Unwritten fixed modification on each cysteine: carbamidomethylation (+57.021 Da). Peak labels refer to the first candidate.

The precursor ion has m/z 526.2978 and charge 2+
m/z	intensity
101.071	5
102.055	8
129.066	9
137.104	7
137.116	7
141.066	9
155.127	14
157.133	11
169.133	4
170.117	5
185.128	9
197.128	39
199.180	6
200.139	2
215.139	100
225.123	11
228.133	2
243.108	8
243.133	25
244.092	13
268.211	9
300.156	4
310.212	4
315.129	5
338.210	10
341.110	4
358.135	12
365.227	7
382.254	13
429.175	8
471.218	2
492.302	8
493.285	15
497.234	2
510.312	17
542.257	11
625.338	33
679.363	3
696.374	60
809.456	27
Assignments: 155.127 (y1), 268.211 (y2), 382.254 (y3), 510.312 (y4), 625.338 (y5), 696.374 (y6), 809.456 (y7), 243.133 (b2), 137.116 (y1-H2O), 365.227 (y3-NH3), 492.302 (y4-H2O), 493.285 (y4-NH3), 225.123 (b2-H2O), 338.210 (b3-H2O), 102.055 (a1), 215.139 (a2), 157.133 (internal-LA-CO), 185.128 (internal-LA), 200.139 (internal-NL-CO), 228.133 (internal-NL), 243.108 (internal-QN), 244.092 (internal-DQ), 300.156 (internal-LAD), 315.129 (internal-ADQ), 358.135 (internal-DQN), 471.218 (internal-DQNL), 101.071 (immonium Q)
Top hit: ELLADQNLK(+8), 0.99
Modified residues: a heavy SILAC label on K9 | Chemical formula: C39[13C]6H78N10[15N]2O16 | Theoretical neutral mass: 1050.5801 Da | Error: +0.9 ppm | Bond coverage: 7 of 8 | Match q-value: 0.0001 | Protein match: Ribosomal RNA processing protein 1 homolog B (RRP1B, Q14684) | Location: 183-191 | Observed mass: 1050.581 Da | Order taken from the database: E1-L2

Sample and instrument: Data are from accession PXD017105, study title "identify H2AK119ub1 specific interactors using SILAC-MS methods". The origin of the sample is Homo sapiens. Sample conditions: strain: HEK293T; material: nuclear extract pull-down; extract: mononucleosome pull-down, in-gel digest; bait: H2AK119ub1 mononucleosome and unmodified H2A mononucleosome mixed. For digestion, trypsin was used. Note that the data were acquired on Q Exactive with HCD fragmentation.